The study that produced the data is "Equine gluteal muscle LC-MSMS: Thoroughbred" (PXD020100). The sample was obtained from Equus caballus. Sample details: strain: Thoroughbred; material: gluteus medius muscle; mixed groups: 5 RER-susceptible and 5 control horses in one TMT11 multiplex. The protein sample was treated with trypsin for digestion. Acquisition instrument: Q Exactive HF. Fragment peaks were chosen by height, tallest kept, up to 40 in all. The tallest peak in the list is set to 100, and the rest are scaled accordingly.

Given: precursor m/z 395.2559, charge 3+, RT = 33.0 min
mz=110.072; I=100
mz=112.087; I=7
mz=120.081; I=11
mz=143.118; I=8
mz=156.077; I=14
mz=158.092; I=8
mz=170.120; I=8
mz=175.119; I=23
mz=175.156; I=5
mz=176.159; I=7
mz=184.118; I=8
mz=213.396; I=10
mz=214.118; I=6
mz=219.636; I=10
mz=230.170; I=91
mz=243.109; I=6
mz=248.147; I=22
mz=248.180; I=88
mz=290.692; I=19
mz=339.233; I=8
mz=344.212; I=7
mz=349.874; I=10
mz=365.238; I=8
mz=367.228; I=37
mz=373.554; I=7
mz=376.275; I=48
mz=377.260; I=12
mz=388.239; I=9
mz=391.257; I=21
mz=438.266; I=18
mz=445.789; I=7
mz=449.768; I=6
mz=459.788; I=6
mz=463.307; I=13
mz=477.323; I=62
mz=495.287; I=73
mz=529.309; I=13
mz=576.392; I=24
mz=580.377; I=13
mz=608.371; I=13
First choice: [TMT6plex]-HAGIVTK[TMT6plex]
Estimated confidence: 99%
Runners-up: none in contention
Monoisotopic mass: 1182.7490 Da; Matched intensity: 62%; Bond coverage: 6 of 6; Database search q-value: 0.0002; Observed mass: 1182.746 Da; Residues whose order the peaks leave open: none
Peak annotations:
mz=110.072; I=100; label=imm(H)
mz=112.087; I=7; label=n/a
mz=120.081; I=11; label=n/a
mz=143.118; I=8; label=n/a
mz=156.077; I=14; label=n/a
mz=158.092; I=8; label=n/a
mz=170.120; I=8; label=n/a
mz=175.119; I=23; label=n/a
mz=175.156; I=5; label=n/a
mz=176.159; I=7; label=n/a
mz=184.118; I=8; label=b1²⁺
mz=213.396; I=10; label=n/a
mz=214.118; I=6; label=n/a
mz=219.636; I=10; label=b2²⁺
mz=230.170; I=91; label=intact tag
mz=243.109; I=6; label=n/a
mz=248.147; I=22; label=b3²⁺
mz=248.180; I=88; label=n/a
mz=290.692; I=19; label=n/a
mz=339.233; I=8; label=a1
mz=344.212; I=7; label=n/a
mz=349.874; I=10; label=n/a
mz=365.238; I=8; label=y5-NH3²⁺
mz=367.228; I=37; label=b1
mz=373.554; I=7; label=n/a
mz=376.275; I=48; label=y1
mz=377.260; I=12; label=n/a
mz=388.239; I=9; label=n/a
mz=391.257; I=21; label=n/a
mz=438.266; I=18; label=b2
mz=445.789; I=7; label=n/a
mz=449.768; I=6; label=n/a
mz=459.788; I=6; label=n/a
mz=463.307; I=13; label=n/a
mz=477.323; I=62; label=y2
mz=495.287; I=73; label=b3
mz=529.309; I=13; label=n/a
mz=576.392; I=24; label=y3
mz=580.377; I=13; label=a4
mz=608.371; I=13; label=b4